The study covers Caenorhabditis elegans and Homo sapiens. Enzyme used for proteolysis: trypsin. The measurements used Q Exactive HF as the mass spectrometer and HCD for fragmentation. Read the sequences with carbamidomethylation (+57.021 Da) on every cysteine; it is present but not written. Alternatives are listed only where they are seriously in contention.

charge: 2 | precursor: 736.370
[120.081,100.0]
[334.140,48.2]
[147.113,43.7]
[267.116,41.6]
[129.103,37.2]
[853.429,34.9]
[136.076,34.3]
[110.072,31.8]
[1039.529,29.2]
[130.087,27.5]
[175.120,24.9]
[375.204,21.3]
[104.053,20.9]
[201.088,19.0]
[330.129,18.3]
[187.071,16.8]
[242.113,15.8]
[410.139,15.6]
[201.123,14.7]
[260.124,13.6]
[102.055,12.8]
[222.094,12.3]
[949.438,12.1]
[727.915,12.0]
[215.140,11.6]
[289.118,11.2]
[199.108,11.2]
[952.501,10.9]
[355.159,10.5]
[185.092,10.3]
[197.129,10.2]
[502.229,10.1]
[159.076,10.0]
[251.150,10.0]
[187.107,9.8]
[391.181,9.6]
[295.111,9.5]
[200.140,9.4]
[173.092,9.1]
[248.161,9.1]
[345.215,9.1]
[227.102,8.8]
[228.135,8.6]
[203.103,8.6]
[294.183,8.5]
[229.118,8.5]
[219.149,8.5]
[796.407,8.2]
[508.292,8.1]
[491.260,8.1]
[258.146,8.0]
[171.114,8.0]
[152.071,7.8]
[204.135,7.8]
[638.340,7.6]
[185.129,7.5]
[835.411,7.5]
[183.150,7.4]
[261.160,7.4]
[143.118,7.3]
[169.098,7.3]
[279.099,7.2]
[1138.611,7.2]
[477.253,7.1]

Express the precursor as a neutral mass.
From (m/z − 1.00728) × 2 we get 1470.725 Da.

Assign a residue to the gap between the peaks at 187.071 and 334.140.
Gap of 147.069 observed, consistent with residue mass 147.068 for phenylalanine (F).

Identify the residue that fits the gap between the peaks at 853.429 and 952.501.
The step is 99.072; valine (V) has residue mass 99.068 and matches it.

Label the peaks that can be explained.
147.113 [y1+]; 248.161 [y2+]; 638.340 [y6+]; 796.407 [y8+]; 853.429 [y9+]; 952.501 [y10+]; 1039.529 [y11+]; 1138.611 [y12+]; 187.071 [b2+]; 334.140 [b3+]; 129.103 [y1-H2O+]; 130.087 [y1-NH3+]; 835.411 [y9-H2O+]; 502.229 [b5-H2O+]; 159.076 [a2+]; 242.113 [int(SAT-H2O)]; 260.124 [int(SAT)]; 391.181 [int(TSTT)]; 120.081 [imm. F]

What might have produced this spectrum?
DAFVSVGSATSTTTK - confident

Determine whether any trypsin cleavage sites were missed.
No, none.